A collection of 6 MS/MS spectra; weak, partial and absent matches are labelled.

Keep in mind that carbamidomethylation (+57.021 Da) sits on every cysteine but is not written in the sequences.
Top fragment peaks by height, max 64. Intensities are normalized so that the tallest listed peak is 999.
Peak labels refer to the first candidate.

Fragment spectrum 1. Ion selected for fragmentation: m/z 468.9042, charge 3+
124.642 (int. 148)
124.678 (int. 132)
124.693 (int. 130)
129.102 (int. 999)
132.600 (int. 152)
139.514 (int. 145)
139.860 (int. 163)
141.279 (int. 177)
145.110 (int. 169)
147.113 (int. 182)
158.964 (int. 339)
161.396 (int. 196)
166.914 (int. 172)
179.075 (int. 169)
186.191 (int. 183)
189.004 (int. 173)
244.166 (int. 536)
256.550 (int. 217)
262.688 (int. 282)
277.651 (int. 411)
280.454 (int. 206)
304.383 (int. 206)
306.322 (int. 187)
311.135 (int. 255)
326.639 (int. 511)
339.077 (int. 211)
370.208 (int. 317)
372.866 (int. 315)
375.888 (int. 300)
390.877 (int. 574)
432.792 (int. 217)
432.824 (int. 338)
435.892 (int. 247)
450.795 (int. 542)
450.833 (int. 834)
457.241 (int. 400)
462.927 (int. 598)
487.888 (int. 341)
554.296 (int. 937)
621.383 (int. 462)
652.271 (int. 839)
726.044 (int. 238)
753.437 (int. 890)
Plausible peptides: not identified

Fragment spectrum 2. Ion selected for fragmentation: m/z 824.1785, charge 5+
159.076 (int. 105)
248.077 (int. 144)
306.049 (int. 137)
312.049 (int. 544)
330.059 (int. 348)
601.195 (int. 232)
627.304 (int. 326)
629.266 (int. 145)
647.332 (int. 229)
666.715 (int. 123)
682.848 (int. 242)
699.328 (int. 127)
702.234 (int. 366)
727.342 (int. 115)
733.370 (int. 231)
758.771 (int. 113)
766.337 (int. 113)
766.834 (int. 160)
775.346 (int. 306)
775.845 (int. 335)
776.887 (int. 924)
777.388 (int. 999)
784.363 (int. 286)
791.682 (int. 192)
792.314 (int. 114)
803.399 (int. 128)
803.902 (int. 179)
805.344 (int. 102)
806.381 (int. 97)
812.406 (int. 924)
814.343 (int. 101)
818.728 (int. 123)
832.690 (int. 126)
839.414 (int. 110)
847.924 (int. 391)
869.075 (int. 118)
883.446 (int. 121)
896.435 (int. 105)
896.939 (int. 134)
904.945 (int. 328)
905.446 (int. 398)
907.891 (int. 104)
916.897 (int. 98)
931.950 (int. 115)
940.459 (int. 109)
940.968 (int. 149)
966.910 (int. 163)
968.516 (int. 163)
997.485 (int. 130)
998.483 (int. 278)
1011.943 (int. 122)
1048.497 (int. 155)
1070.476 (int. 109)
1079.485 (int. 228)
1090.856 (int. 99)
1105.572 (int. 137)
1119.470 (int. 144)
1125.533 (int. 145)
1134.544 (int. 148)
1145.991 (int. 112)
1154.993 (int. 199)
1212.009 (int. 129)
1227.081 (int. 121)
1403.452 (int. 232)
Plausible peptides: unidentified

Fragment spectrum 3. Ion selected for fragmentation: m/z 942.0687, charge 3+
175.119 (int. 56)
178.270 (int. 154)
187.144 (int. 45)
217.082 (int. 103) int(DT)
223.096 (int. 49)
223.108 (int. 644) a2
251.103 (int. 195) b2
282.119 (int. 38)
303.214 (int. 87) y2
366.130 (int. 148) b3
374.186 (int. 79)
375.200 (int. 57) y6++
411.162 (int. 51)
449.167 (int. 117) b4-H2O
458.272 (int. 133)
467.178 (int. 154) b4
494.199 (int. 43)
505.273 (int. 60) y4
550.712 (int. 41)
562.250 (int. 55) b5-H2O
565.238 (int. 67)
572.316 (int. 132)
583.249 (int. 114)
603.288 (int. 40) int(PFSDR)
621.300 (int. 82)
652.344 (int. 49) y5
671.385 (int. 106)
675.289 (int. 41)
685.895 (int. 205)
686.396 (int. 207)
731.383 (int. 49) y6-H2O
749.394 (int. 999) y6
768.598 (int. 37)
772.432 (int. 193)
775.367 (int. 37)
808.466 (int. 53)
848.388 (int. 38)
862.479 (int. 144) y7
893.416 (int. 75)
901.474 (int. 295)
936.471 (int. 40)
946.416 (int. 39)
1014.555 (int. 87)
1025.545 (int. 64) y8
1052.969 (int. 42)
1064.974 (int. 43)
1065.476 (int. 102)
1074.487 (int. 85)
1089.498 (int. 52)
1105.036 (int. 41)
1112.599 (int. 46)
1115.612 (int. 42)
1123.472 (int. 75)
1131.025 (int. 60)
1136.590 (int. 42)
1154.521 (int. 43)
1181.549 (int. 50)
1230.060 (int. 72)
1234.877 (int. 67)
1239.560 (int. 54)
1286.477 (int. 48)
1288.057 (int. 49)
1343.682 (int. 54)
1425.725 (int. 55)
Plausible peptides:
* SYDTIDETDDQTS(ph)FTYIPFSDRK - 50%
* SYDTIDETDDQT(ph)SFTYIPFSDRK - 15%
* SYDTIDETDDQTSFT(ph)YIPFSDRK - 15%
* SYDTIDET(ph)DDQTSFTYIPFSDRK - 5%

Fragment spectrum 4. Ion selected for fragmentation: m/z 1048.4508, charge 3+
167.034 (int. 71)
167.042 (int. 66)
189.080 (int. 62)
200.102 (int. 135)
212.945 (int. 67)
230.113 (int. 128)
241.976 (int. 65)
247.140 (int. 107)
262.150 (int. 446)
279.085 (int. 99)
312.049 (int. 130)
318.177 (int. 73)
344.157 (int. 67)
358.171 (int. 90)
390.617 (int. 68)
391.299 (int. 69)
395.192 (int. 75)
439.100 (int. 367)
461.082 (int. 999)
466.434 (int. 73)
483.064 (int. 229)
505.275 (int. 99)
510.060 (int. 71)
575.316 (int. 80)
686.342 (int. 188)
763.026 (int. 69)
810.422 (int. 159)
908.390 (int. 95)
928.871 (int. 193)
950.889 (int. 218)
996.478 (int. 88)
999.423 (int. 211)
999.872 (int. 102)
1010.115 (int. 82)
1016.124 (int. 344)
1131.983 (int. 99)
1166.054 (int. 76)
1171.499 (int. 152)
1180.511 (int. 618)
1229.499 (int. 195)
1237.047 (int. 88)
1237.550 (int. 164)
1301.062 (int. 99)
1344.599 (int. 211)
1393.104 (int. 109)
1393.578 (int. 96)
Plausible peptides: not identified

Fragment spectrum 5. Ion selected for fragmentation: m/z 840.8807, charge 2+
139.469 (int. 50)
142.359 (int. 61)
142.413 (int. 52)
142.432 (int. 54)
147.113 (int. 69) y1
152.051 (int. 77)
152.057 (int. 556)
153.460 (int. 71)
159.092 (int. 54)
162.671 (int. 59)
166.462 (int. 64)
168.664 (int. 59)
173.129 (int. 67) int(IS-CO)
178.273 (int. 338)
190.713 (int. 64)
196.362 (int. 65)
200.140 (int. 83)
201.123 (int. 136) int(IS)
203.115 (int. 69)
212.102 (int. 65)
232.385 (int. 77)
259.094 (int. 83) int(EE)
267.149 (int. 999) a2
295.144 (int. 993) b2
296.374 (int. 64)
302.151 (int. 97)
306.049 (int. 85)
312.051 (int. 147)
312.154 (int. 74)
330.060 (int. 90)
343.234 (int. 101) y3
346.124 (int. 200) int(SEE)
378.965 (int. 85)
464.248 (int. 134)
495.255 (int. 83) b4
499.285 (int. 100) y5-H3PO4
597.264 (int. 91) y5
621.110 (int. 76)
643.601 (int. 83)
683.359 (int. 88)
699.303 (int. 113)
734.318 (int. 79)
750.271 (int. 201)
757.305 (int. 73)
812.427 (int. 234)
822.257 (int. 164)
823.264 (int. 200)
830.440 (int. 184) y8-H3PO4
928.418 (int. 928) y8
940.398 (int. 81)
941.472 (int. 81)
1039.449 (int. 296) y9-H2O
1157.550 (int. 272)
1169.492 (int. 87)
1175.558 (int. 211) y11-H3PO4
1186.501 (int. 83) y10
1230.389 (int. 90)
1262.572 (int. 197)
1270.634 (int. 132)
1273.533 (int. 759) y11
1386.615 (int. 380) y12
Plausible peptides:
* FFISEEPSFSS(ph)PVK - 70%
* FFISEEPSFS(ph)SPVK - 30%

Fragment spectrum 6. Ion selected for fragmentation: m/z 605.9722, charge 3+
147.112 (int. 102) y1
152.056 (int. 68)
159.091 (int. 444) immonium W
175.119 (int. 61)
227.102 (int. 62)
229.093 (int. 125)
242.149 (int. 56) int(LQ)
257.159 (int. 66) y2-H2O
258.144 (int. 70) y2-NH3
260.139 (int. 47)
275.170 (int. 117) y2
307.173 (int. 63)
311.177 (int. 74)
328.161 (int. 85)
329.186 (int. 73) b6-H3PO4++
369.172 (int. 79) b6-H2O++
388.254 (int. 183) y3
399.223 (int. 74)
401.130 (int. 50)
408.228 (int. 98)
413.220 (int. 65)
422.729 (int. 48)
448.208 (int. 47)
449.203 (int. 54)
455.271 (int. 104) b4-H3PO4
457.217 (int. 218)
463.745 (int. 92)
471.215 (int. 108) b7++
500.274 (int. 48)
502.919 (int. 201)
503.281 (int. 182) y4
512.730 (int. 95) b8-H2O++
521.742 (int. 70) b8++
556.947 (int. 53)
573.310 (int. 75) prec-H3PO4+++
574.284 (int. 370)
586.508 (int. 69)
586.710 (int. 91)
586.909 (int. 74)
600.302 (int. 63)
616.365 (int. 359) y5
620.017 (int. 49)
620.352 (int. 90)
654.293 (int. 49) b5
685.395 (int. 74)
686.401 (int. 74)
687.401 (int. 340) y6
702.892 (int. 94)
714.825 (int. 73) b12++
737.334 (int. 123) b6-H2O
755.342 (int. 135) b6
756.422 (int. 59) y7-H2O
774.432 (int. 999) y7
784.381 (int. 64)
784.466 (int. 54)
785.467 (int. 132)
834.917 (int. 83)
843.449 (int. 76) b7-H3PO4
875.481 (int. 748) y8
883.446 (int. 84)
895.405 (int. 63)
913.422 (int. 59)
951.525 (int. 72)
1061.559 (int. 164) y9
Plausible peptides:
* KRS(ph)TTTWTSALDLQK - 65%
* KRST(ph)TTWTSALDLQK - 30%

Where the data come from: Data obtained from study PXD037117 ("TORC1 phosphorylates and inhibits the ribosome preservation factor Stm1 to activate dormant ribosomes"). The study's record names Saccharomyces cerevisiae and Homo sapiens. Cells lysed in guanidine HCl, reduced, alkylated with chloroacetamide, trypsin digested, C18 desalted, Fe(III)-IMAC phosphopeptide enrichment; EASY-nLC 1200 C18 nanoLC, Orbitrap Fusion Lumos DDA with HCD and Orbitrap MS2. Source instrument: Orbitrap Fusion Lumos.